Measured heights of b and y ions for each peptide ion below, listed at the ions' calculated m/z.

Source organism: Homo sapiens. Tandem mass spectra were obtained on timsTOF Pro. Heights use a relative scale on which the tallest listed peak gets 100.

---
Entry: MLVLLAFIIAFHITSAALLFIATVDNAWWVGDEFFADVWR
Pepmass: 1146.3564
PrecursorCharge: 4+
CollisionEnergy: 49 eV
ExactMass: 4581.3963
mz_array: [245.132, 344.200, 361.198, 457.284, 460.267, 570.368, 575.294, 641.405, 646.331, 670.817, 685.407, 741.949, 788.474, 792.473, 793.399, 856.896, 871.507, 901.558, 907.026, 940.468, 963.568, 1014.642, 1020.110, 1069.510, 1085.679, 1093.644, 1107.008, 1150.186, 1184.537, 1241.559, 1340.627, 1435.816, 1526.706]
intensity_array: [91, 36, 60, 31, 26, 28, 100, 9, 64, 20, 51, 47, 19, 17, 66, 43, 29, 38, 45, 36, 38, 16, 39, 8, 86, 36, 9, 46, 30, 9, 22, 26, 31]
annotation: ["b2", "b3", "y2", "b4", "y3", "b5", "y4", "b6", "y5", "y11^2", "b12^2", "b13^2", "b7", "b14^2", "y6", "y13^2", "b16^2", "b8", "b17^2", "y7", "b18^2", "b9", "b19^2", "y8", "b10", "b20^2", "y18^2", "b21^2", "y9", "y10", "y11", "b27^2", "y12"]

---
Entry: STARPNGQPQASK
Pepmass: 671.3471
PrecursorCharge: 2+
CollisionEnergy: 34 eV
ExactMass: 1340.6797
mz_array: [305.182, 416.225, 530.293, 627.321, 658.352, 684.342, 715.373, 812.401, 909.454, 926.469, 1037.512, 1108.549, 1195.581]
intensity_array: [23, 83, 91, 74, 49, 56, 16, 100, 24, 33, 45, 46, 52]
annotation: ["y3", "b4", "y5", "b6", "y6", "b7", "y7", "b8", "b9", "y9", "b10", "b11", "b12"]

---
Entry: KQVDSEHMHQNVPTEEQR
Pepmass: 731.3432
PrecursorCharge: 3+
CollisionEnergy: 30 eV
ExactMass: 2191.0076
mz_array: [303.178, 356.229, 380.185, 546.748, 610.777, 619.300, 662.310, 667.799, 717.333, 753.349, 759.363, 858.432, 861.387, 918.900, 955.430, 968.434, 1032.464, 1100.533, 1237.592]
intensity_array: [68, 10, 50, 63, 53, 31, 56, 53, 45, 10, 100, 11, 26, 65, 33, 30, 49, 37, 43]
annotation: ["y2", "b3", "y6^2", "b9^2", "b10^2", "y10^2", "y5", "b11^2", "b12^2", "y12^2", "y6", "y7", "y14^2", "y15^2", "b8", "y16^2", "y17^2", "y9", "y10"]